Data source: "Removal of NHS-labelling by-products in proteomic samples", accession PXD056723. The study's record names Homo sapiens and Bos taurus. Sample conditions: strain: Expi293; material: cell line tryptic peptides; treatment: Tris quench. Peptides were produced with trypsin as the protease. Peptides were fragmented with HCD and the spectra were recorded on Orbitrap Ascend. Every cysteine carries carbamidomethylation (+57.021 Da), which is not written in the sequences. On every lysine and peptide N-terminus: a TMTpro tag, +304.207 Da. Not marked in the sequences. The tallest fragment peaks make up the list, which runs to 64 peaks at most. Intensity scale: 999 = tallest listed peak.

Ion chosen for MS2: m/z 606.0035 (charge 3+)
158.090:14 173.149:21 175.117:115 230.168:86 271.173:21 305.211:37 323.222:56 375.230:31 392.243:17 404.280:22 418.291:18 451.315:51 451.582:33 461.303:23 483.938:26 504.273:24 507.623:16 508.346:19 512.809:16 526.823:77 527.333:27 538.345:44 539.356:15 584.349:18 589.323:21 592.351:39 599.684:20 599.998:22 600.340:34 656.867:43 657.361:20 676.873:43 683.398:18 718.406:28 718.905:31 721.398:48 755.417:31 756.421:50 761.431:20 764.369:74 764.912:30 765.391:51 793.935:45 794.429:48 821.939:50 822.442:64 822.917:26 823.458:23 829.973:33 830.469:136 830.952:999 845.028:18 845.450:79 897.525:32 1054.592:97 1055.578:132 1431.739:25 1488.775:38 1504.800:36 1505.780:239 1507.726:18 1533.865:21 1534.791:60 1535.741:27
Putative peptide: SLKDMEESIR
Posterior probability: 99%
Modifications: only the fixed ones | Theoretical neutral mass: 1815.0057 Da | Error: -9.4 ppm | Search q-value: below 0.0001 | Neutral mass: 1814.989 Da | Order not shown by the fragments: L2-D4
Identified fragments: y1-17 (158.090) | y1 (175.117) | y2-17 (271.173) | tag ion (305.211) | y3 (375.230) | b1 (392.243) | y4 (504.273) | b4^2+ (526.823) | b5^2+ (592.351) | prec-18^3+ (599.998) | prec-17^3+ (600.340) | b6^2+ (656.867) | b7^2+ (721.398) | y6 (764.369) | b8^2+ (764.912)